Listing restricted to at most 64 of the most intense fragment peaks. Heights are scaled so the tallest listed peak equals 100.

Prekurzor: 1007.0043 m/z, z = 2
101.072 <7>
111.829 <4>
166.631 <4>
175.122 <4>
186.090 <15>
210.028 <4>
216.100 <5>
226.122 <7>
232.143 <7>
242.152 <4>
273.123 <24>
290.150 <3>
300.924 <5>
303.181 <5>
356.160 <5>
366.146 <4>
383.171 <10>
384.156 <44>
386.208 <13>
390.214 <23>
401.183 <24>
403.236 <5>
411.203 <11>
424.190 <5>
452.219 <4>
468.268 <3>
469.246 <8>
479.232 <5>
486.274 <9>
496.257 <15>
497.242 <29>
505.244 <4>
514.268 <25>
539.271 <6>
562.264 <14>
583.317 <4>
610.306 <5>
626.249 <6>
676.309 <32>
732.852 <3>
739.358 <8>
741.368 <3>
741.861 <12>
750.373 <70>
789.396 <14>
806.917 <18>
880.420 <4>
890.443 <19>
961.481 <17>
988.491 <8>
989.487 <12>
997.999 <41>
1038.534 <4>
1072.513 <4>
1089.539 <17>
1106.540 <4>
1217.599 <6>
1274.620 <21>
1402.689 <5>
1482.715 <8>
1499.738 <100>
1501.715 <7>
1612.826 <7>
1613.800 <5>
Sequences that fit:
- QSGQLPQGQQATINGDSAGR	0.99
Formula: C80H133N29O32 | Monoisotopic mass: 2011.9671 Da | Error: +13.4 ppm | Bonds covered: 18 of 19 | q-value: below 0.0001 | Source protein: ATP-dependent Clp protease ATP-binding subunit (KII88_08540, A0AB35G192) | Observed mass: 2011.994 Da
Ion assignments:
101.072  a1
175.122  y1
186.090  int(GQ)
216.100  b2
226.122  int(PQ)
232.143  y2
242.152  int(QL)
273.123  b3
303.181  y3
383.171  b4-H2O
384.156  b4-NH3
386.208  int(SGQL)
390.214  y4
401.183  b4
411.203  int(PQGQ)
486.274  a5
496.257  b5-H2O
497.242  b5-NH3
505.244  y5
514.268  b5
562.264  y6
610.306  int(PQGQQA)
676.309  y7
741.368  y15-H2O²⁺
741.861  y15-NH3²⁺
750.373  y15²⁺
789.396  y8
806.917  y16²⁺
890.443  y9
961.481  y10
997.999  precursor-H2O²⁺
1072.513  y11-NH3
1089.539  y11
1106.540  b11-NH3
1217.599  y12
1274.620  y13
1402.689  y14
1482.715  y15-NH3
1499.738  y15
1612.826  y16

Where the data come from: Recorded for this sample: material: bacterial cells; medium: meat simulation medium; time: exponential growth phase. Enzymatic digestion was performed using trypsin. Fragmentation by HCD; spectra measured on Q Exactive HF-X.